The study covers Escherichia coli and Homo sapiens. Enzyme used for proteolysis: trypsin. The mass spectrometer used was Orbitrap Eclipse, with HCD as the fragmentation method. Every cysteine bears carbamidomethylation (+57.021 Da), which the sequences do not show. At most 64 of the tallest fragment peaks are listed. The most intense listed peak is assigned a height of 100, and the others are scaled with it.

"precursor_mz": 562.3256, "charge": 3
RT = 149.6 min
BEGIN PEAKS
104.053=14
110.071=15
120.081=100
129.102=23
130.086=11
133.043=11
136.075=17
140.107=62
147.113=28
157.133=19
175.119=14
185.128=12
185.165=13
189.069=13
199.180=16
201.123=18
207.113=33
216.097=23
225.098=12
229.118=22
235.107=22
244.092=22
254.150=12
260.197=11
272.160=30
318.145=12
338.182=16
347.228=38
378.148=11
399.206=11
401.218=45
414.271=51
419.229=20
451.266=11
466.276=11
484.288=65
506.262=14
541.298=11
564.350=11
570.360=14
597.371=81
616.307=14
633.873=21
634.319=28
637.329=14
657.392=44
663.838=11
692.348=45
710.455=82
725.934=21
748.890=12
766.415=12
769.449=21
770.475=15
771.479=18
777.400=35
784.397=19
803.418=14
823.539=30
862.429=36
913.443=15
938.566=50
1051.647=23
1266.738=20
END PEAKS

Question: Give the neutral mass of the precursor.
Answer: Subtract 1.00728 from the m/z and multiply the result by 3: 1683.955 Da.

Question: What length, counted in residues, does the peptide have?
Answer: 14 residues in total.

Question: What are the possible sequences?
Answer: FSK[+56.0262]SQLDIIIHSLK
P(correct): 0.90
Also possible: nothing close

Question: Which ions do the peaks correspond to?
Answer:
110.071 Imm-H
120.081 Imm-F
129.102 y1-H2O
130.086 y1-NH3
147.113 y1
201.123 int SL
207.113 a2
216.097 int SQ
225.098 int HS
229.118 int LD
235.107 b2
254.150 int SK[+56.0262]-H2O
260.197 y2
272.160 int SK[+56.0262]
338.182 int IHS
347.228 y3
401.218 b3-H2O
419.229 b3
451.266 int IIHS
466.276 y4-H2O
484.288 y4
506.262 b4
597.371 y5
616.307 b5-H2O
633.873 y11^2+
634.319 b5
710.455 y6
725.934 y12^2+
769.449 y13^2+
823.539 y7
862.429 b7
938.566 y8
1051.647 y9
1266.738 y11

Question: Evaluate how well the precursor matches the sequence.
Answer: m/z calculated: 562.3259. Resulting error: -0.6 ppm.